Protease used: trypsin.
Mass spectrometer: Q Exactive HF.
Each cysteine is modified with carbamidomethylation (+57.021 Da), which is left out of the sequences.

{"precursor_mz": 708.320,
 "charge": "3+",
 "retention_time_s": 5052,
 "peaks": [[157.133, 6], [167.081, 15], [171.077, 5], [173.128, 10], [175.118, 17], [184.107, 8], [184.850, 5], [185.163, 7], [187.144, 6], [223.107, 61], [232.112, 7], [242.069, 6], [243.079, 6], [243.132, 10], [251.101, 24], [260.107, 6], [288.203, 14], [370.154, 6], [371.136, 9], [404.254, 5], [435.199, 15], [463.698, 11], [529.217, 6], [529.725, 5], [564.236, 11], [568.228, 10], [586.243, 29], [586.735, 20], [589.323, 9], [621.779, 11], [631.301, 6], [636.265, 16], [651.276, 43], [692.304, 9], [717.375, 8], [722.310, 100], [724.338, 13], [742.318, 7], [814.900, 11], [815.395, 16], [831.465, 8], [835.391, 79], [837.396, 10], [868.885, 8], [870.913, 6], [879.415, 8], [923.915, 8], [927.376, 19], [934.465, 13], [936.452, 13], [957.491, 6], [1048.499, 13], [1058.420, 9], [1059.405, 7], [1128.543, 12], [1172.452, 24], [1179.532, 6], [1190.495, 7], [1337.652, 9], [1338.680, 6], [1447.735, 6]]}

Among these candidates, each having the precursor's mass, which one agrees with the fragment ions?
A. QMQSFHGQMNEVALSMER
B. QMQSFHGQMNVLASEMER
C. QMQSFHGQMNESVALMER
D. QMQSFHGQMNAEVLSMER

Answer: B

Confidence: 99%
Labelled peaks:
175.118  y1
232.112  a2
243.079  b2-17
260.107  b2
370.154  b3-18
371.136  b3-17
435.199  y3
463.698  b8-18^2
529.217  b9-18^2
564.236  y4
586.243  b10-18^2
586.735  b10-17^2
636.265  b11-17^2
651.276  y5
692.304  b12-18^2
722.310  y6
835.391  y7
923.915  y16-17^2
927.376  b8-17
934.465  y8
1048.499  y9
1058.420  b9-17
1172.452  b10-17
1179.532  y10